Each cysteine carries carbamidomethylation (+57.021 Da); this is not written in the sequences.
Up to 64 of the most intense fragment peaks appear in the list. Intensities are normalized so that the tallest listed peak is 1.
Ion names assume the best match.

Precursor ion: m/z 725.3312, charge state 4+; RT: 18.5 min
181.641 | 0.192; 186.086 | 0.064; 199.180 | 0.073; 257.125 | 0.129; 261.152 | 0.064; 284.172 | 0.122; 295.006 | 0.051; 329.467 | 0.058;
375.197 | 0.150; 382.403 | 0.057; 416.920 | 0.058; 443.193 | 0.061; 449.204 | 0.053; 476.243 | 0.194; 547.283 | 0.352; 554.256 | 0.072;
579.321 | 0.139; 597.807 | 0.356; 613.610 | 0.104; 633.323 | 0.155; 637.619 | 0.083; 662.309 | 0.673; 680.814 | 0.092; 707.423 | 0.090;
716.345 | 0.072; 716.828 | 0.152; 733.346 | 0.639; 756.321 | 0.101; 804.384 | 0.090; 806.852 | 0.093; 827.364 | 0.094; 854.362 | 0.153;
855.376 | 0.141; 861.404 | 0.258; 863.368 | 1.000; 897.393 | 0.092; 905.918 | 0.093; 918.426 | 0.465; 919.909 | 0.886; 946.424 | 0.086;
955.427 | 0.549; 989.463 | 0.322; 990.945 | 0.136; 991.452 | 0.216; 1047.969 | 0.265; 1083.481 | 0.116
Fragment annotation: 186.086 internal AGG, 257.125 internal AAGG, 261.152 y2, 375.197 y3, 476.243 y4, 547.283 y5, 554.256 b5, 613.610 b18+++, 662.309 y6, 733.346 y7, 756.321 b7, 804.384 y8, 854.362 b17-H2O++, 855.376 b8, 861.404 y9, 863.368 b17++, 918.426 y10, 919.909 b18++, 946.424 b19-H2O++, 955.427 b19++, 989.463 y11, 990.945 b20++, 991.452 b20++ isotope, 1047.969 b22++, 1083.481 b23++
Possible identities:
* LESHSSDVSASASDHTNIAAGGAADATNNK (99%)
Elemental formula: C115H184N38O50
Matched intensity: 76%
Backbone bonds with an ion: 15 of 29
Source protein: Uncharacterized protein YKL063C (YKL063C, P35725)
Protein positions: 66-95
Taxon: Saccharomyces cerevisiae
Precursor neutral mass: 2897.296 Da

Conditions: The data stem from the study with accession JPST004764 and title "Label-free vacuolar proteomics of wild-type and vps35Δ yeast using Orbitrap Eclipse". Sample from Saccharomyces cerevisiae. Sample conditions: strain: BY4741; material: isolated vacuoles; genotype: vps35 deletion; time: stationary phase. The peptides result from digestion with trypsin. The instrument in this experiment was Orbitrap Eclipse; ions were fragmented by HCD.